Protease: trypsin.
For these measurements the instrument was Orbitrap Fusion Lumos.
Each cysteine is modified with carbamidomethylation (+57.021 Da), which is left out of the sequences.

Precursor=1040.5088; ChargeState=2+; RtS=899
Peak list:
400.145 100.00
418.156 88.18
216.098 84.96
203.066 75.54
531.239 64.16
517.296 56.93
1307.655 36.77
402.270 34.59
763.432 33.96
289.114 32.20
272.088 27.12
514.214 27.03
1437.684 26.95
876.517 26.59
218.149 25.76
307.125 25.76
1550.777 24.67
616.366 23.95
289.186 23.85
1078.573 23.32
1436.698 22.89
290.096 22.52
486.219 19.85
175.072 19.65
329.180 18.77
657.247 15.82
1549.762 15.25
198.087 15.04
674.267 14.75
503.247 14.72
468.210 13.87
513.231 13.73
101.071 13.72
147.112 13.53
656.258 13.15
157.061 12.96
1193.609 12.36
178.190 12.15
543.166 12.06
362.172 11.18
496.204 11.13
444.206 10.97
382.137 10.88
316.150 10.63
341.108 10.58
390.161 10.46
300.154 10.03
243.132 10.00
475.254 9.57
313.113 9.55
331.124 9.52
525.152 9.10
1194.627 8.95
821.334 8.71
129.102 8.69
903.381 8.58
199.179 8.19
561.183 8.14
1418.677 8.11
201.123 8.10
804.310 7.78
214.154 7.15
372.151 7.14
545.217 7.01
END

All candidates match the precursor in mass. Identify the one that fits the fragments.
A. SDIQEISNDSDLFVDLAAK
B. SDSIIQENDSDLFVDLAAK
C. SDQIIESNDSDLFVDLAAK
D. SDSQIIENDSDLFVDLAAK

SDSQIIENDSDLFVDLAAK, labeled D. Matched b and y ions per candidate: 14 for A, 14 for B, 14 for C and 17 for D.

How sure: almost certain
What each peak is: 101.071 [immonium Q], 129.102 [y_1-H2O], 147.112 [y_1], 175.072 [a_2], 198.087 [int SQ-H2O], 201.123 [y_2-NH3], 203.066 [b_2], 216.098 [int SQ], 218.149 [y_2], 243.132 [int IE], 272.088 [b_3-H2O], 289.186 [y_3], 290.096 [b_3], 300.154 [int DLA], 313.113 [int DSQ-H2O], 316.150 [int SDL], 329.180 [int SQI], 331.124 [int DSQ], 362.172 [int FVD], 390.161 [a_4], 400.145 [b_4-H2O], 402.270 [y_4], 418.156 [b_4], 444.206 [int DSQI], 475.254 [int DLFV], 503.247 [a_5], 513.231 [b_5-H2O], 514.214 [b_5-NH3], 517.296 [y_5], 531.239 [b_5], 616.366 [y_6], 763.432 [y_7], 876.517 [y_8], 1078.573 [y_10], 1193.609 [y_11], 1307.655 [y_12], 1418.677 [y_13-H2O], 1436.698 [y_13], 1549.762 [y_14], 1550.777 [y_14 iso1]